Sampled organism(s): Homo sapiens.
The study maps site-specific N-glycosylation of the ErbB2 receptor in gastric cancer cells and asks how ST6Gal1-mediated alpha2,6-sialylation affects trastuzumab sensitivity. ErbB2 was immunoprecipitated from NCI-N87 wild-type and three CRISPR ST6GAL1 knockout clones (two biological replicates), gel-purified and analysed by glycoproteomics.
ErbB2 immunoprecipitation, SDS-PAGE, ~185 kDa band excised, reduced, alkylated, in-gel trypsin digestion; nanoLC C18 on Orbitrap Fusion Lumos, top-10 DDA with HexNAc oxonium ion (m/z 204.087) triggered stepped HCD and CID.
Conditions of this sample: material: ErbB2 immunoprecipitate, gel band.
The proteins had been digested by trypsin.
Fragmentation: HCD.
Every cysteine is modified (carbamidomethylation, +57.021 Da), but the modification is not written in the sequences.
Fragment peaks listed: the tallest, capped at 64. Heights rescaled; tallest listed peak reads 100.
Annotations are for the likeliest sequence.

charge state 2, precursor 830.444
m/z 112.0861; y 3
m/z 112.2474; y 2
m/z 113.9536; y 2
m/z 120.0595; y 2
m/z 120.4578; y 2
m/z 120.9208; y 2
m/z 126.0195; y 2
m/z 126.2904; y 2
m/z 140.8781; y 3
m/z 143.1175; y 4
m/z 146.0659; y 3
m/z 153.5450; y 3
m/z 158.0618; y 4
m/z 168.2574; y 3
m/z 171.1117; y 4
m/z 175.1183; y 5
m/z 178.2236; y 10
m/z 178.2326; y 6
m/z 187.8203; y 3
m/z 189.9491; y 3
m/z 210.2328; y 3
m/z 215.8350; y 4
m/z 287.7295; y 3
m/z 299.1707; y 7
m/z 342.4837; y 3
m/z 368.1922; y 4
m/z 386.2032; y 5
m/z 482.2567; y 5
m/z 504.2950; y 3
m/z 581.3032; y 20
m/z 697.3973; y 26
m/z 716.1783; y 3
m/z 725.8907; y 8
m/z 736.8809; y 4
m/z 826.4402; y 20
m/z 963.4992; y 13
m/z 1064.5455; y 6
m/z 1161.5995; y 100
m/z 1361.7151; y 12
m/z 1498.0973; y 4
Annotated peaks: nothing assigned
Best candidate: unassigned
Observed mass: 1658.873 Da